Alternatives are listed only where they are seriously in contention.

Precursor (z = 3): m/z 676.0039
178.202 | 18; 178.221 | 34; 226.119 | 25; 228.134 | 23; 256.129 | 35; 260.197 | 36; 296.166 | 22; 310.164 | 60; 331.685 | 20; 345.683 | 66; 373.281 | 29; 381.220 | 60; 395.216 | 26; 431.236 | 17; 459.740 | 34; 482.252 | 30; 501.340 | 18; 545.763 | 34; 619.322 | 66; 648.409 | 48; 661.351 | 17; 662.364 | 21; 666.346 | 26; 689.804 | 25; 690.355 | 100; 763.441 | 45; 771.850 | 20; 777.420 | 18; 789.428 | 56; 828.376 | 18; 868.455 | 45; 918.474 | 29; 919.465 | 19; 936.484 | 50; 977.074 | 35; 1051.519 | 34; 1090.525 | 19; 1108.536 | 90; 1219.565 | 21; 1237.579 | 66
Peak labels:
ion	m/z
a3	256.129
y5 2+	345.683
y6 2+	395.216
y7 2+	459.740
b11-H2O 2+	545.763
y5	690.355
y6	789.428
y7	918.474
b11-H2O	1090.525
b11	1108.536
b12-H2O	1219.565
b12	1237.579
Candidate: DAPVATNDPAREVREETR (0.60)

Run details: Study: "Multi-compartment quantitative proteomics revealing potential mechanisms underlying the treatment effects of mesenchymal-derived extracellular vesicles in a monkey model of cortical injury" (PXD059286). The sample originates from Macaca mulatta. Sample details: material: depleted plasma; health: cortical injury of primary motor cortex; time: 14 days after injury (before second infusion). Proteins were cut into peptides with trypsin. The instrument was Orbitrap Fusion Lumos, and the fragmentation method was HCD.